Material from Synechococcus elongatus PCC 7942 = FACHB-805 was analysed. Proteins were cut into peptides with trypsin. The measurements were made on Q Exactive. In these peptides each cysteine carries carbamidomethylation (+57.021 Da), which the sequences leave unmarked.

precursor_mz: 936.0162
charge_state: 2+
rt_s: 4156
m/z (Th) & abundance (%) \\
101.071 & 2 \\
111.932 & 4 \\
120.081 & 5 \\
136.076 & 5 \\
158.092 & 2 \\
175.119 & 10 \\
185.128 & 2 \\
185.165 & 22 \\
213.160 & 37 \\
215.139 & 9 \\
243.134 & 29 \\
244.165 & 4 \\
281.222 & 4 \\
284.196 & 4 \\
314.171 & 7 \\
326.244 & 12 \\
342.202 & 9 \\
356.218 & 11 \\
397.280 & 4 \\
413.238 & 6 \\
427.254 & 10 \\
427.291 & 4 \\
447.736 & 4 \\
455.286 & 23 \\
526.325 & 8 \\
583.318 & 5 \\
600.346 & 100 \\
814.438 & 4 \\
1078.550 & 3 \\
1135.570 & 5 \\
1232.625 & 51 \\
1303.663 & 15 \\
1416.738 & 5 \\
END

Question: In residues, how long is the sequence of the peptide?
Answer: Number of residues: 17.

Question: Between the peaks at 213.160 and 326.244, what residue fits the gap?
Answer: A residue mass of 113.084, that of leucine or isoleucine (L/I), matches the observed gap of 113.084.

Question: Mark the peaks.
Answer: y1 at 175.12, y5 at 600.35, y7 at 814.44, y9 at 1078.55, y10 at 1135.57, y11 at 1232.63, y12 at 1303.66, y13 at 1416.74, b2 at 213.16, b3 at 326.24, b4 at 455.29, y1-NH3 at 158.09, y5-NH3 at 583.32, a2 at 185.17, a4 at 427.29, int IA at 185.13, int IE-CO at 215.14, int IE at 243.13, int EIA at 314.17, int VIE at 342.20, int IEI at 356.22, int IEIA at 427.25, Q immonium at 101.07, Y immonium at 136.08

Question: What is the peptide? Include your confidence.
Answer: LVIEIAPGYTVDPSQLR
Confidence: confident

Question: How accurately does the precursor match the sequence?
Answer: The theoretical m/z is 936.0173, which gives an error of -1.2 ppm.